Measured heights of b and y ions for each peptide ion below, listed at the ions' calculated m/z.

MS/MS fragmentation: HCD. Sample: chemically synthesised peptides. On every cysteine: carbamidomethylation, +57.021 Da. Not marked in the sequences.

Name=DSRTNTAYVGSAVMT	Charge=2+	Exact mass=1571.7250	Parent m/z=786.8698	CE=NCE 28
#m/z rel_int ion
1322.6335 774 b13
1223.5651 957 b12
1152.5280 169 b11
1065.4960 211 b10
1008.4745 718 b9
909.4061 999 b8
827.3968 42 y8
746.3428 450 b7
675.3057 98 b6
664.3334 98 y7
661.8204 183 b13^2+
612.2862 281 b12^2+
576.7676 422 b11^2+
574.2579 70 b5
565.2650 56 y6
533.2516 647 b10^2+
504.7409 774 b9^2+
460.2150 70 b4
455.2067 394 b8^2+
421.2115 42 y4
373.6750 42 b7^2+
359.1674 28 b3
350.1744 70 y3
251.1060 957 y2
120.0655 56 y1

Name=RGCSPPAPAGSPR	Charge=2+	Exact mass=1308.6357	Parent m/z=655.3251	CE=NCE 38
#m/z rel_int ion
1153.5419 640 y12
1135.5312 47 b12
1096.5204 156 y11
1038.4785 515 b11
951.4465 250 b10
936.4897 281 y10
894.4250 203 b9
849.4577 983 y9
752.4050 375 y8
726.3351 999 b7
584.3151 359 y6
476.2269 47 b10^2+
461.1925 515 b4
447.7162 31 b9^2+
425.2325 406 y9^2+
416.2252 78 y4
412.1976 125 b8^2+
376.7061 31 y8^2+
374.1605 109 b3
363.6712 47 b7^2+
328.1527 31 b6^2+
272.1717 343 y2
175.1190 328 y1

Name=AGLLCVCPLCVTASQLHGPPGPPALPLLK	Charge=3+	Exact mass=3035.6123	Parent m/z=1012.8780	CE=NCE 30
#m/z rel_int ion
1794.0272 80 y18
1621.9424 20 y16
1406.8518 70 y14
1398.2421 20 y26^2+
1341.7001 260 y25^2+
1293.7678 190 y13
1261.6847 290 y24^2+
1212.1505 659 y23^2+
1156.7089 380 y12
1132.1353 999 y22^2+
1099.6874 360 y11
1083.6088 50 y21^2+
1027.0668 160 y20^2+
1002.6346 120 y10
947.0515 90 y19^2+
905.5818 80 y9
897.5173 230 y18^2+
848.5604 130 y8
846.9934 50 y17^2+
811.4749 50 y16^2+
774.3637 110 b7
751.5076 20 y7
614.3331 170 b6
583.4178 80 y5
550.3474 20 y11^2+
515.2646 210 b5
470.3337 679 y4
355.2340 200 b4
260.1969 100 y2
242.1499 599 b3
147.1128 50 y1

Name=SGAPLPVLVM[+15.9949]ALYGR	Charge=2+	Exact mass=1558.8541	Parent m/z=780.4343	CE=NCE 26
#m/z rel_int ion
1344.7708 60 y12
1247.7180 50 y11
1165.6649 20 b12
1134.6340 999 y10
1037.5812 50 y9
938.5128 180 y8
834.5084 20 b9
825.4287 130 y7
735.4399 40 b8
726.3604 90 y6
708.4076 90 y13^2+
672.8890 549 y12^2+
624.3627 40 y11^2+
622.3559 60 b7
579.3250 40 y5
567.8206 659 y10^2+
508.2878 30 y4
426.2347 420 b5
395.2037 90 y3
313.1506 180 b4
232.1404 60 y2
216.0979 60 b3
145.0608 30 b2

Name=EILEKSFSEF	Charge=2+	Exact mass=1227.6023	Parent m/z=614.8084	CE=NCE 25
#m/z rel_int ion
1099.5670 10 y9
1063.5306 130 b9
986.4829 969 y8
934.4880 70 b8
873.3989 490 y7
847.4560 40 b7
744.3563 370 y6
700.3876 30 b6
616.2613 40 y5
613.3555 20 b5
550.2871 20 y9^2+
532.2689 20 b9^2+
529.2293 20 y4
493.7451 170 y8^2+
485.2606 50 b4
382.1609 90 y3
356.2180 70 b3
295.1288 90 y2
243.1339 609 b2
166.0863 999 y1

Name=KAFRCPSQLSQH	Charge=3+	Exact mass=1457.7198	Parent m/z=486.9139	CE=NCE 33
#m/z rel_int ion
975.4829 10 b8
796.3948 20 y7
699.3420 20 y6
665.8197 290 y11^2+
652.3324 20 b11^2+
630.3011 150 y10^2+
612.3100 20 y5
588.3032 50 b10^2+
556.7669 30 y9^2+
544.7871 50 b9^2+
488.2451 80 b8^2+
484.2514 70 y4
424.2158 50 b7^2+
371.1674 130 y3
332.1734 10 b5^2+
284.1353 40 y2
200.1394 20 b2
156.0768 999 y1

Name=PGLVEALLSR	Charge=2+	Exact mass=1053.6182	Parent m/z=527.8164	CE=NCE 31
#m/z rel_int ion
957.5728 599 y9
900.5513 270 y8
793.4818 10 b8
787.4672 719 y7
688.3988 999 y6
680.3978 30 b7
567.3137 50 b6
559.3562 430 y5
496.2766 90 b5
488.3191 160 y4
394.2372 10 y7^2+
375.2350 110 y3
367.2340 190 b4
268.1656 709 b3
262.1510 70 y2
175.1190 50 y1
155.0815 549 b2

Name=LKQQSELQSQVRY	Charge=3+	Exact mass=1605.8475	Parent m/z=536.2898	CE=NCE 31
#m/z rel_int ion
955.5208 20 b8
893.4839 70 y7
827.4622 100 b7
780.3999 370 y6
747.3890 40 y12^2+
714.3781 230 b6
713.3940 20 b12^2+
652.3413 999 y5
585.3355 30 b5
565.3093 210 y4
521.7800 10 b9^2+
498.3035 40 b4
478.2640 20 b8^2+
447.2456 40 y7^2+
437.2507 260 y3
414.2347 50 b7^2+
390.7036 30 y6^2+
370.2449 60 b3
357.6927 80 b6^2+
338.1823 160 y2
326.6743 40 y5^2+
293.1714 10 b5^2+
242.1863 100 b2
182.0812 80 y1

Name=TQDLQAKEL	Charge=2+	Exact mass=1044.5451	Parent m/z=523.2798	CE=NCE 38
#m/z rel_int ion
944.5048 30 y8
914.4578 40 b8
816.4462 230 y7
701.4192 150 y6
588.3351 180 y5
586.2831 40 b5
460.2766 529 y4
458.2245 150 b4
389.2395 769 y3
345.1405 899 b3
261.1445 70 y2
230.1135 999 b2
132.1019 290 y1

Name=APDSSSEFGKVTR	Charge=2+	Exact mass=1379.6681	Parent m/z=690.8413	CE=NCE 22
#m/z rel_int ion
1212.5854 180 y11
1105.5160 140 b11
1097.5586 80 y10
1010.5266 170 y9
1006.4476 140 b10
923.4945 250 y8
836.4625 200 y7
707.4199 370 y6
674.2628 90 b7
655.3228 999 y12^2+
606.7964 539 y11^2+
560.3515 160 y5
549.2829 500 y10^2+
458.1881 110 b5
375.2350 140 y3
371.1561 170 b4
284.1241 90 b3
175.1190 170 y1

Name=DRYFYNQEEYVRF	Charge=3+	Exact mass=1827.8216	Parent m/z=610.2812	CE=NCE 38
#m/z rel_int ion
1245.5171 20 b9
1116.4745 20 b8
1084.5059 10 y8
987.4319 70 b7
859.3734 270 b6
842.4043 350 y6
832.3786 20 b12^2+
745.3304 450 b5
713.3617 669 y5
584.3191 639 y4
582.2671 999 b4
494.2196 40 b7^2+
435.1987 260 b3
430.1903 20 b6^2+
421.2558 380 y3
322.1874 340 y2
292.6632 10 y4^2+
272.1353 250 b2
166.0863 130 y1

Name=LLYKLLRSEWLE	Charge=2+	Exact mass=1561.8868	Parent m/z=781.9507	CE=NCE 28
#m/z rel_int ion
1336.7260 310 y10
1302.7568 220 b10
1173.6626 320 y9
1116.6776 220 b9
1045.5676 579 y8
932.4836 390 y7
900.6029 70 b7
819.3995 180 y6
725.4086 210 y11^2+
708.4241 999 b11^2+
668.8666 719 y10^2+
651.8821 649 b10^2+
631.4178 190 b5
587.3350 250 y9^2+
558.8424 120 b9^2+
518.3337 80 b4
447.2238 80 y3
390.2387 150 b3
261.1445 160 y2
227.1754 450 b2
148.0604 110 y1

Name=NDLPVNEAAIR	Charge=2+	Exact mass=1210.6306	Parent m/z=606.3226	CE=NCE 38
#m/z rel_int ion
982.5680 50 y9
869.4839 999 y8
772.4312 150 y7
673.3628 230 y6
559.3198 50 y5
440.2140 50 b4
435.2456 60 y8^2+
430.2773 120 y4
359.2401 30 y3
343.1612 190 b3
288.2030 20 y2
230.0771 460 b2
175.1190 110 y1